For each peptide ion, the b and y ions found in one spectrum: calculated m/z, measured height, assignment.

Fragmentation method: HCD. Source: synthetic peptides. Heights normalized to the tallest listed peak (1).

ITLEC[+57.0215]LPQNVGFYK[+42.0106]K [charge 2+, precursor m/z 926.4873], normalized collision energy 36
```
(215.139,1.00) "b2+"
(1122.594,0.95) "y9+"
(684.372,0.86) "y5+"
(317.218,0.80) "y2+"
(480.282,0.55) "y3+"
(783.440,0.30) "y6+"
(897.483,0.27) "y7+"
(627.350,0.24) "y4+"
(457.266,0.15) "b4+"
(617.296,0.12) "b5+"
(147.113,0.11) "y1+"
(1235.678,0.10) "y10+"
(328.223,0.09) "b3+"
(1025.542,0.08) "y8+"
(561.801,0.06) "y9++"
(1395.709,0.04) "y11+"
(513.274,0.01) "y8++"
(730.380,0.01) "b6+"
```

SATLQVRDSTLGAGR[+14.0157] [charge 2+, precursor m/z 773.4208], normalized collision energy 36
```
(675.378,1.00) "y7+"
(260.124,0.73) "b3+"
(871.463,0.61) "b8+"
(189.135,0.58) "y1+"
(1357.707,0.54) "b14+"
(790.405,0.50) "y8+"
(159.076,0.30) "b2+"
(374.215,0.29) "y4+"
(1172.627,0.21) "b11+"
(487.299,0.20) "y5+"
(1059.543,0.20) "b10+"
(1229.648,0.20) "b12+"
(588.346,0.18) "y6+"
(373.208,0.17) "b4+"
(1300.686,0.15) "b13+"
(501.267,0.12) "b5+"
(523.291,0.07) "y10++"
(587.320,0.07) "y11++"
(694.386,0.07) "y13++"
(246.156,0.06) "y2+"
(600.335,0.06) "b6+"
(317.193,0.04) "y3+"
```

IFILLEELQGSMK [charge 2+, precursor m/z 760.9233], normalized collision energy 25
```
(261.160,1.00) "b2+"
(1034.519,0.83) "y9+"
(921.435,0.82) "y8+"
(374.244,0.79) "b3+"
(1147.603,0.64) "y10+"
(487.328,0.44) "b4+"
(1260.687,0.37) "y11+"
(422.207,0.30) "y4+"
(792.392,0.29) "y7+"
(550.265,0.20) "y5+"
(663.349,0.18) "y6+"
(600.412,0.13) "b5+"
(630.847,0.11) "y11++"
(858.497,0.11) "b7+"
(365.185,0.08) "y3+"
(729.455,0.08) "b6+"
(147.113,0.07) "y1+"
(278.153,0.06) "y2+"
(1407.755,0.06) "y12+"
(971.581,0.05) "b8+"
(704.381,0.04) "y12++"
(517.763,0.03) "y9++"
(1099.640,0.03) "b9+"
(574.305,0.02) "y10++"
(1156.661,0.02) "b10+"
(1243.693,0.02) "b11+"
```

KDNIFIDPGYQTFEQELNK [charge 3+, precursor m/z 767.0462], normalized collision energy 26
```
(846.436,1.00) "b7+"
(1008.500,0.86) "y8+"
(1000.510,0.75) "b9+"
(907.452,0.72) "y7+"
(727.352,0.65) "y12++"
(731.409,0.58) "b6+"
(760.384,0.56) "y6+"
(1163.573,0.39) "b10+"
(261.156,0.38) "y2+"
(1136.558,0.35) "y9+"
(471.256,0.29) "b4+"
(631.341,0.27) "y5+"
(784.865,0.23) "y13++"
(696.843,0.22) "b12++"
(618.325,0.21) "b5+"
(503.282,0.19) "y4+"
(374.240,0.18) "y3+"
(454.230,0.18) "y7++"
(568.783,0.18) "y9++"
(147.113,0.14) "y1+"
(1291.632,0.11) "b11+"
(244.129,0.10) "b2+"
(504.753,0.10) "y8++"
(472.248,0.09) "b8++"
(582.290,0.09) "b10++"
(646.320,0.08) "b11++"
(650.314,0.06) "y10++"
(963.449,0.06) "b16++"
(500.759,0.05) "b9++"
(1019.991,0.04) "b17++"
(358.172,0.03) "b3+"
(914.941,0.03) "y15++"
(1299.622,0.03) "y10+"
(1356.643,0.03) "y11+"
(1392.679,0.03) "b12+"
(1453.696,0.03) "y12+"
(423.721,0.02) "b7++"
(770.378,0.02) "b13++"
(834.899,0.02) "b14++"
(898.928,0.01) "b15++"
```

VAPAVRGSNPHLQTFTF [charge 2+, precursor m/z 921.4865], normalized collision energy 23
```
(788.423,1.00) "b15++"
(836.434,0.96) "y15++"
(664.365,0.91) "b13++"
(838.947,0.88) "b16++"
(714.889,0.84) "b14++"
(852.469,0.70) "b9+"
(1199.664,0.51) "b12+"
(990.504,0.39) "y8+"
(1086.580,0.37) "b11+"
(643.309,0.32) "y5+"
(756.393,0.19) "y6+"
(267.134,0.15) "y2+"
(893.452,0.15) "y7+"
(543.794,0.10) "b11++"
(1104.547,0.09) "y9+"
(171.113,0.06) "b2+"
```

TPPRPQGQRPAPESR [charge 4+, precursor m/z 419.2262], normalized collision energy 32
```
(492.599,1.00) "y13+++"
(524.950,0.22) "y14+++"
(611.818,0.14) "y11++"
(262.151,0.13) "y2+"
(656.336,0.10) "y6+"
(488.246,0.04) "y4+"
(593.826,0.04) "b11++"
(199.108,0.03) "b2+"
(175.119,0.02) "y1+"
(460.248,0.02) "y12+++"
(642.352,0.02) "b12++"
(499.262,0.01) "y9++"
```

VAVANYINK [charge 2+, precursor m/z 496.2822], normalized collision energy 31
```
(171.113,1.00) "b2+"
(821.452,0.91) "y7+"
(722.383,0.89) "y6+"
(892.489,0.45) "y8+"
(651.346,0.37) "y5+"
(261.156,0.32) "y2+"
(147.113,0.19) "y1+"
(374.240,0.18) "y3+"
(270.181,0.16) "b3+"
(537.303,0.15) "y4+"
(411.229,0.10) "y7++"
(341.218,0.03) "b4+"
(618.325,0.02) "b6+"
```

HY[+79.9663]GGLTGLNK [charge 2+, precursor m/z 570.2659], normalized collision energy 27
```
(879.376,1.00) "b8+"
(261.156,0.99) "y2+"
(381.096,0.94) "b2+"
(1002.466,0.89) "y9+"
(759.436,0.71) "y8+"
(766.292,0.54) "b7+"
(993.419,0.51) "b9+"
(147.113,0.44) "y1+"
(608.223,0.39) "b5+"
(709.271,0.28) "b6+"
(431.261,0.25) "y4+"
(702.414,0.17) "y7+"
(532.309,0.14) "y5+"
(374.240,0.10) "y3+"
```